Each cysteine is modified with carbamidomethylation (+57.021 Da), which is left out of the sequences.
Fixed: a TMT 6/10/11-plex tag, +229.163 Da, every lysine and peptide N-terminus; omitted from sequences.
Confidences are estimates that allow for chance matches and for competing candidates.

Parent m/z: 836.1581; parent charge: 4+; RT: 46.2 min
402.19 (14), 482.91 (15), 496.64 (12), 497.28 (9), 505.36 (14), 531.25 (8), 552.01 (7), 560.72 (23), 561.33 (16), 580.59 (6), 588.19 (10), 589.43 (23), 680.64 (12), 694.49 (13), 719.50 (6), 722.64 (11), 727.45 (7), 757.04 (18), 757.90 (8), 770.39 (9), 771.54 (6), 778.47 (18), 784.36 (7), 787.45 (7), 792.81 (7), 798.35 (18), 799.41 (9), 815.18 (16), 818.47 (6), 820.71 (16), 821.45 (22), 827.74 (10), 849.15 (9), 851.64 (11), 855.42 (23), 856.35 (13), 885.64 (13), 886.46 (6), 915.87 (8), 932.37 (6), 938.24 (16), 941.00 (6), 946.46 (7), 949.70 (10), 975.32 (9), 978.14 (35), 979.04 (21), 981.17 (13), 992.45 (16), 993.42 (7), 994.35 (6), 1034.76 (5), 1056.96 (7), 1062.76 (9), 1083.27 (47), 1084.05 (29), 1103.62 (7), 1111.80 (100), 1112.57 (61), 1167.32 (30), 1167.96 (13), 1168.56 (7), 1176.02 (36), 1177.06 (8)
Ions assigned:
ion	m/z
y23++	1111.80
y22++	1083.27
y24++	1176.02
y20++	978.14
b10++	589.43
b7	855.42
b9++	560.72
b6	798.35
y15++ or b21+++	757.04
b8	992.45
b2	402.19
b12++	694.49
y18++	885.64
b7 isotope	856.35
b8++	496.64
b15++	851.64
y22+++ or b13++	722.64
y19++	949.70
b4	588.19
b6 isotope	799.41
b17++	915.87
b3	531.25
b8 isotope	993.42
y21++	1034.76
Candidate: GDEGPIGHQGPIGQEGAP[+15.9949]GRP[+15.9949]GSP[+15.9949]GLP[+15.9949]GMP[+15.9949]GR
ID confidence: low
Also possible: GDEGPIGHQGPIGQEGAP[+15.9949]GRP[+15.9949]GSP[+15.9949]GLPGM[+15.9949]P[+15.9949]GR (very low); GDEGPIGHQGPIGQEGAP[+15.9949]GRP[+15.9949]GSP[+15.9949]GLP[+15.9949]GM[+15.9949]PGR (very low)
The doubt is over which residue is modified.
Observed mass: 3340.603 Da

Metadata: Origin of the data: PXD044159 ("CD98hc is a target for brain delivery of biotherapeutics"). This one is from Homo sapiens. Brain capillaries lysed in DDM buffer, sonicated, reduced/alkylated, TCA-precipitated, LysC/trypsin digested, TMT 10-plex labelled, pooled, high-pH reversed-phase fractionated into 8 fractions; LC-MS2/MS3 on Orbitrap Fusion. Digested with trypsin. The fragmentation method was CID, and the measurements were made on Orbitrap Fusion. Fragment tolerance: 0.5 m/z.